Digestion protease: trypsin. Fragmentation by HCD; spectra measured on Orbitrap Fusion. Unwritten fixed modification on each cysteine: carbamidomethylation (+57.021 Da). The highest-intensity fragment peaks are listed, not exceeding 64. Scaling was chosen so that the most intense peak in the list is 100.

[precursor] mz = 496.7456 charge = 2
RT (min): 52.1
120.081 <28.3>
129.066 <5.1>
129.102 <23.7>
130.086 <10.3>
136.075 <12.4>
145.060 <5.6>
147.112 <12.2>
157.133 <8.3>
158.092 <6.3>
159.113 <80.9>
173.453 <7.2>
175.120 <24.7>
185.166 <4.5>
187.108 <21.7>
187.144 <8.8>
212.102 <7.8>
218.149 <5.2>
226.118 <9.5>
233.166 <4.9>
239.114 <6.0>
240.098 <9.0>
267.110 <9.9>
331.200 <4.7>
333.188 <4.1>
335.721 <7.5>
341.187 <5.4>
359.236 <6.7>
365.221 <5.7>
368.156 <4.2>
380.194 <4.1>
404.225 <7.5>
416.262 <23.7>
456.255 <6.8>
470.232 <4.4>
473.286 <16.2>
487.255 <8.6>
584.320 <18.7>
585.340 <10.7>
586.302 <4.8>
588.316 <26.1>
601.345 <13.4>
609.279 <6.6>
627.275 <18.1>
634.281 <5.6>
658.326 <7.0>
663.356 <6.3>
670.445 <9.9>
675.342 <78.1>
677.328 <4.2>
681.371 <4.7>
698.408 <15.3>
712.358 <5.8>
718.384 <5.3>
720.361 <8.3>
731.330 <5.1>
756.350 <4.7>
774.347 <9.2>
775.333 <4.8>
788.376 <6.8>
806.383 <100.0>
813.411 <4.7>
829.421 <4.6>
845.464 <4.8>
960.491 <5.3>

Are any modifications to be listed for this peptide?
No.

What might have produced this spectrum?
* SVMSGDQLR 0.99

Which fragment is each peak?
145.060 int. SG, 158.092 y1-NH3, 159.113 a2, 175.120 y1, 187.108 b2, 416.262 y3, 588.316 y5, 675.342 y6, 788.376 y7-H2O, 806.383 y7

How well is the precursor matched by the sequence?
By calculation the m/z is 496.7451, which means an error of +1.0 ppm.

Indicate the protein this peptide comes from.
GTPase-activating protein and VPS9 domain-containing protein 1 (GAPVD1, Q14C86), residues 423 to 431.